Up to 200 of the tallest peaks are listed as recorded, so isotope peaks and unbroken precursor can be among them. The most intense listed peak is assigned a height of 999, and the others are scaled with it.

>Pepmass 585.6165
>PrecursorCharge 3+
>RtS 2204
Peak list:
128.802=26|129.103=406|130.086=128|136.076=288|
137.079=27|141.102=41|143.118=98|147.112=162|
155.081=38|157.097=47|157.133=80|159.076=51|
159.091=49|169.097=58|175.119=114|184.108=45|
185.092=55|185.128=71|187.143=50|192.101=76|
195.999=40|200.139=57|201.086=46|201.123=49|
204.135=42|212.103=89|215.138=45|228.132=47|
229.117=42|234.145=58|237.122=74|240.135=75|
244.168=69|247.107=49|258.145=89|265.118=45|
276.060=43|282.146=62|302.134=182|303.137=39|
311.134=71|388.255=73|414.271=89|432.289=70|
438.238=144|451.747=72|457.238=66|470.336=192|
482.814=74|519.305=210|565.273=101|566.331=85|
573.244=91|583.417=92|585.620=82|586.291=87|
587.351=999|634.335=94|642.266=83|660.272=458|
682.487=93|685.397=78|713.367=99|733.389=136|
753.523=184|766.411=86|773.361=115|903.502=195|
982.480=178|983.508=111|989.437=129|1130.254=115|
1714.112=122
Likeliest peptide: DRWDSISEAEKAGYK [0.99]
Modified residues: none
Chemical formula: C76H115N21O27
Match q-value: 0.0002
Source protein: Transcriptional regulator HMO1 (HMO1, Q59PR9)
Protein's organism: Candida albicans
Observed mass: 1753.828 Da
Order not fixed by the main ion series: D1-D4, S7-E8, A9-E10, A12-Y14
Peak annotations: 129.10 -> y1-H2O | 130.09 -> y1-NH3 | 136.08 -> imm(Y) | 137.08 -> imm(Y) isotope | 147.11 -> y1 | 159.09 -> imm(W) | 438.24 -> y4 | 566.33 -> y5 | 573.24 -> b4 | 585.62 -> prec^3 | 642.27 -> b5-H2O | 660.27 -> b5 | 766.41 -> y7 | 773.36 -> b6 | 982.48 -> y9 | 989.44 -> b8

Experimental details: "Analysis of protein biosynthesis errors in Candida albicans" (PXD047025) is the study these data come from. The sample derives from Candida albicans. The sample: strain: T0; genotype: wild type; material: cells; medium: YPD; time: exponential phase (OD 1.0-1.5). The sample was digested using trypsin. The peptides were measured on Q Exactive.